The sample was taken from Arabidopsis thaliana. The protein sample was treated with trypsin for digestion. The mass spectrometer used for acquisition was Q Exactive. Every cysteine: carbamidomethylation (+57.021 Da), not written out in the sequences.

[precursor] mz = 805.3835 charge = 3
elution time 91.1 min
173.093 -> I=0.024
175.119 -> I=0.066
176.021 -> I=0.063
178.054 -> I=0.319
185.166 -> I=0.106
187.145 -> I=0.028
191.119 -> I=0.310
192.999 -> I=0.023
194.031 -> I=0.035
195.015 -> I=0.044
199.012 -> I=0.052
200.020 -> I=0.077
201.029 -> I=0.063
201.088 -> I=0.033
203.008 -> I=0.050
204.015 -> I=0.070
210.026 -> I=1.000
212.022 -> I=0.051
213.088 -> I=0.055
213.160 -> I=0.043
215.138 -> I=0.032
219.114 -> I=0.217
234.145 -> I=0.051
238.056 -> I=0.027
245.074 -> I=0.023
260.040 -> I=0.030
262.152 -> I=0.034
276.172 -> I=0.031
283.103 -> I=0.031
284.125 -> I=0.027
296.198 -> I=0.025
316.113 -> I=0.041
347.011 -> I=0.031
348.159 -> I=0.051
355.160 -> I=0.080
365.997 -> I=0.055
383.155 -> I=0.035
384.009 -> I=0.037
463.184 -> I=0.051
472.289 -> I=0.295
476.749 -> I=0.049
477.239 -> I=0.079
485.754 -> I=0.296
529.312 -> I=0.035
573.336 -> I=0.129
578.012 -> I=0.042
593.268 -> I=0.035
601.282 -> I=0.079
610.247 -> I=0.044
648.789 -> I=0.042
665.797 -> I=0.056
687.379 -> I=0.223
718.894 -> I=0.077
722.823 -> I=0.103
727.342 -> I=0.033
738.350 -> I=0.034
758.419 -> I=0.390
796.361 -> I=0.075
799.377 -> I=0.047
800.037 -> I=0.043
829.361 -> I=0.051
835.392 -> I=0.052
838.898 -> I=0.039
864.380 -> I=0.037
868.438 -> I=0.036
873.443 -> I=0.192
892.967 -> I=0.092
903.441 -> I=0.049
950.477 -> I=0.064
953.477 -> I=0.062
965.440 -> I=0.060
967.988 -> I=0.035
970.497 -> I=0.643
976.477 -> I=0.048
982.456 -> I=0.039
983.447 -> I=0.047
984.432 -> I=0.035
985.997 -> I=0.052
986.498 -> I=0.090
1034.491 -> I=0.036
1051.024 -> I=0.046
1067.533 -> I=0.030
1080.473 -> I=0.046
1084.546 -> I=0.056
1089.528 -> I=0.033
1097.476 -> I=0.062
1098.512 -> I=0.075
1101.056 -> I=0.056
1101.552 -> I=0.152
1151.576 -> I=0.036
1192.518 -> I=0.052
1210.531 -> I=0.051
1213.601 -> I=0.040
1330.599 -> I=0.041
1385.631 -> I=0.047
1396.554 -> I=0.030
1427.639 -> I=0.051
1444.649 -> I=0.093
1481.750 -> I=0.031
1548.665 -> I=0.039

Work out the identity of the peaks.
175.119	y1
262.152	y2
472.289	y4
573.336	y5
687.379	y6
758.419	y7
873.443	y8
970.497	y9
485.754	y9²⁺
1084.546	y10
1385.631	y13
838.898	y15²⁺
976.477	y17²⁺
1098.512	y19²⁺
219.114	b2
348.159	b3
463.184	b4
610.247	b5
738.350	b6
601.282	b10²⁺
1330.599	b11
665.797	b11²⁺
1444.649	b12
722.823	b12²⁺
864.380	b15²⁺
953.477	y9-NH3
476.749	y9-H2O²⁺
477.239	y9-NH3²⁺
191.119	a2
799.377	prec-H2O³⁺
173.093	internal AE-CO
201.088	internal AE
213.088	internal PD
276.172	internal FK
284.125	internal PDA
316.113	internal AED

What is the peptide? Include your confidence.
FAEDFKKYGDENPDANTPLSR
Posterior probability: 0.99

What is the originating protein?
SH3 domain-containing protein 1 (SH3P1, Q9C865), residues 85 to 105; it is shared, with other genes numbering 3.

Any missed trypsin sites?
It contains 2, located after K6 and K7.

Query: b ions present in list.
b2, b3, b4, b5, b6, b10, b11, b12 and b15.